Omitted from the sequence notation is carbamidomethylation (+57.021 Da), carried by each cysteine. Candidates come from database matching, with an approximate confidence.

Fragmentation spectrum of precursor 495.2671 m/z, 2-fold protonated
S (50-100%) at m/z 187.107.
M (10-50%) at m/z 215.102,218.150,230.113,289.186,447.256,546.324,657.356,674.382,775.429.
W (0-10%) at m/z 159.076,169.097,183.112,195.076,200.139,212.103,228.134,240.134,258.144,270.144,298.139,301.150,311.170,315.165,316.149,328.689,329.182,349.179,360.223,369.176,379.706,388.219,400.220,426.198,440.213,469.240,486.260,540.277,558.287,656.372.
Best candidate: DVTQVSAAAK, 99%
Modifications: none
Elemental formula: C41H72N12O16
Precursor error: +0.7 ppm
Explained intensity: 90%
Backbone bonds with an ion: 7 of 9
Protein match: 3-mercaptopyruvate sulfurtransferase (SPO3719, Q5LM45)
Neutral mass: 988.520 Da
Fragment matches:
ion	m/z
SA internal	159.076
a2	187.107
y2-H2O	200.139
TQ-H2O internal	212.103
b2	215.102
y2	218.150
QV internal	228.134
TQ internal	230.113
VSA-H2O internal	240.134
VSA internal	258.144
y3	289.186
b3-H2O	298.139
SAAA internal	301.150
QVS internal	315.165
b3	316.149
y7-H2O++	328.689
y7-NH3++	329.182
y4	360.223
y8-NH3++	379.706
y8++	388.219
b4-H2O	426.198
y5	447.256
precursor-H2O++	486.260
y6	546.324
y7-H2O	656.372
y7-NH3	657.356
y7	674.382
y8	775.429

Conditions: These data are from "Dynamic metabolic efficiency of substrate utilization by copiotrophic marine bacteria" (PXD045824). Organisms in this study: Alteromonas macleodii and Ruegeria pomeroyi DSS-3. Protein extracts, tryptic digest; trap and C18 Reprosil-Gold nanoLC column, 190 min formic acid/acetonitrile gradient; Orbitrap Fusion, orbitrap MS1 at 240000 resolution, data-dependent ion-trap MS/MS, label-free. Conditions of this sample: strain: DSS-3; material: cells; medium: acetate. Proteins were cut into peptides with trypsin. Instrument of acquisition: Orbitrap Fusion.